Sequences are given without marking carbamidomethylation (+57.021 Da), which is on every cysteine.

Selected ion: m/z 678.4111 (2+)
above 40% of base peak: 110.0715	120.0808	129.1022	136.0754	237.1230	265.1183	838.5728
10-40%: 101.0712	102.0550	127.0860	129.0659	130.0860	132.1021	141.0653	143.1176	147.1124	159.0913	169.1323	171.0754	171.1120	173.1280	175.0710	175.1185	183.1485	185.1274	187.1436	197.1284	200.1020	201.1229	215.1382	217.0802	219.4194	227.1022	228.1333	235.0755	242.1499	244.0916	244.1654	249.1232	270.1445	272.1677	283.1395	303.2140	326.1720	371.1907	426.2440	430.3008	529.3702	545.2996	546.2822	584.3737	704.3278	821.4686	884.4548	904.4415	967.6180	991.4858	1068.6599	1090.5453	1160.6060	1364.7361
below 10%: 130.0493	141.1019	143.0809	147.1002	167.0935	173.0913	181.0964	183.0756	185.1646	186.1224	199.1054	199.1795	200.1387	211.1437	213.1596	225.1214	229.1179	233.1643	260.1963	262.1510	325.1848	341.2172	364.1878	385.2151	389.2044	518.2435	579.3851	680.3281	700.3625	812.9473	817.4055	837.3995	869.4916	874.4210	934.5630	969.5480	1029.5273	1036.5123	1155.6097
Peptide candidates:
1) SSLTEPVIVGLLK (90%)
Modifications: none | Calculated mass: 1354.8072 Da | Explained intensity: 19% | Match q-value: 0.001 | Protein: Serine/threonine-protein phosphatase 2A 56 kDa regulatory subunit delta isoform (PPP2R5D, Q14738) | Residues: 355-367 | Organism: Homo sapiens | Neutral mass: 1354.808 Da | Peptide ends: one end was not made by the enzyme | Order not fixed by the main ion series: P6-I8, G10-L11
Annotation: 838.5728: y8 | 129.1022: y1-H2O | 270.1445: b3-H2O | 102.0550: immonium E | 1068.6599: y10 | 371.1907: b4-H2O | 175.0710: b2 | 147.1124: y1 | 130.0860: y1-NH3 | 529.3702: y5 | 430.3008: y4 | 967.6180: y9 | 518.2435: b5 | 389.2044: b4 | 260.1963: y2

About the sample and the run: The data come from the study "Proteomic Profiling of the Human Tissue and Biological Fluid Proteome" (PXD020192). Species sampled: Homo sapiens. Enzymatic digestion was performed using trypsin. The fragmentation method was HCD, and the measurements were made on Q Exactive HF.